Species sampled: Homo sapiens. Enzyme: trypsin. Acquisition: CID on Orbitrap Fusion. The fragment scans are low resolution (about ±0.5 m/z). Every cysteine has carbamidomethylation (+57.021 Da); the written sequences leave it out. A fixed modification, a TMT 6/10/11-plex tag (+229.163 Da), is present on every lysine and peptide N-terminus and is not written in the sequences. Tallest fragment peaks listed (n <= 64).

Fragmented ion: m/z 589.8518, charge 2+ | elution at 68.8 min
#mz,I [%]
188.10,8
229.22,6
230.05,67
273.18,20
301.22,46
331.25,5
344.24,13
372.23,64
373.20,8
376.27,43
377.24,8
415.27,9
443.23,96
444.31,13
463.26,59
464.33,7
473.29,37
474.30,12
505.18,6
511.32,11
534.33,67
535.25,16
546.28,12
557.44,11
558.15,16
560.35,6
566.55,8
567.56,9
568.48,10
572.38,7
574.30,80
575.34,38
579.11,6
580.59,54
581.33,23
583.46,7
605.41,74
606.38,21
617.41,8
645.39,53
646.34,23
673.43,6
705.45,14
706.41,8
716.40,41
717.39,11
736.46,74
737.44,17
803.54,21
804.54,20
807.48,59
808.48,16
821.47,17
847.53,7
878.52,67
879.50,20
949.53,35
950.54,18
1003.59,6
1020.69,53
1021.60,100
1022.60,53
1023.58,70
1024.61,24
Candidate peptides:
* AAAMAASK (prob. 99%)
Mods: only the fixed ones | Mass error: -0.4 ppm | Bonds covered: 7 of 7 | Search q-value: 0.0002 | Observed mass: 1177.689 Da
Explained peaks:
mz,ion
273.18,a1
301.22,b1
344.24,a2
372.23,b2
373.20,b2 M+1
376.27,y1
377.24,y1 M+1
415.27,a3
443.23,b3
444.31,b3 M+1
463.26,y2
464.33,y2 M+1
534.33,y3
535.25,y3 M+1
546.28,a4
574.30,b4
575.34,b4 M+1
580.59,p-18(2+)
605.41,y4
606.38,y4 M+1
617.41,a5
645.39,b5
646.34,b5 M+1
716.40,b6
717.39,b6 M+1
736.46,y5
737.44,y5 M+1
803.54,b7
807.48,y6
808.48,y6 M+1
878.52,y7
879.50,y7 M+1